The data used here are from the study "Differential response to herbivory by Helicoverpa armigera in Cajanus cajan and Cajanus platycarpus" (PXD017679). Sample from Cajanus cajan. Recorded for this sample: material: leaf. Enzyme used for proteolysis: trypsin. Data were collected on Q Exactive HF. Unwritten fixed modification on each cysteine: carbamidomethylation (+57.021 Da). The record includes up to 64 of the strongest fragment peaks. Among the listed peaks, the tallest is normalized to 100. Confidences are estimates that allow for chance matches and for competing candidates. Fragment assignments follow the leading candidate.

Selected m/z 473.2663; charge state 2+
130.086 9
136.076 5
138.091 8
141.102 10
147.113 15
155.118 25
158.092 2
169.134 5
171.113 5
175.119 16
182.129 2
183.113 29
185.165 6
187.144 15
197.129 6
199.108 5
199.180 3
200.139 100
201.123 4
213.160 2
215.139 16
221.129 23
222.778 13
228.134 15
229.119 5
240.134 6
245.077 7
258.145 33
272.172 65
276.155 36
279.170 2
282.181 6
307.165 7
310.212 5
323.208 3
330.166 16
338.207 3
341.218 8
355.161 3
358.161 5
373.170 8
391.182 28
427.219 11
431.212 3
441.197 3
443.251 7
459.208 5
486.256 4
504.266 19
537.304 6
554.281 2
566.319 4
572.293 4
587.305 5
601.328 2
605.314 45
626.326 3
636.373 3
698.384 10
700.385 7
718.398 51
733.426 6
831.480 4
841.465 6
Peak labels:
| m/z | ion |
|---|---|
| 130.09 | y(1)-NH3 |
| 147.11 | y(1) |
| 187.14 | int(LT-CO) |
| 197.13 | int(LT-H2O) |
| 200.14 | a(2) |
| 201.12 | int(LD-CO) |
| 215.14 | int(LT) |
| 228.13 | b(2) |
| 229.12 | int(LD) |
| 245.08 | int(DE) |
| 258.15 | y(2)-H2O |
| 276.16 | y(2) |
| 323.21 | b(3)-H2O |
| 330.17 | int(TLD) |
| 341.22 | b(3) |
| 358.16 | int(LDE) |
| 373.17 | y(3)-H2O |
| 391.18 | y(3) |
| 443.25 | int(LTLD) |
| 459.21 | int(TLDE) |
| 486.26 | y(4)-H2O |
| 504.27 | y(4) |
| 587.31 | y(5)-H2O |
| 605.31 | y(5) |
| 700.39 | y(6)-H2O |
| 718.40 | y(6) |
| 831.48 | y(7) |
Peptide call: NLLTLDEK 0.99
Mods: none
Calculated mass: 944.5179 Da
Intensity explained: 60%
Backbone bonds with an ion: 7 of 7
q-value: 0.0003
Neutral mass: 944.518 Da
Residues the ladder does not order: none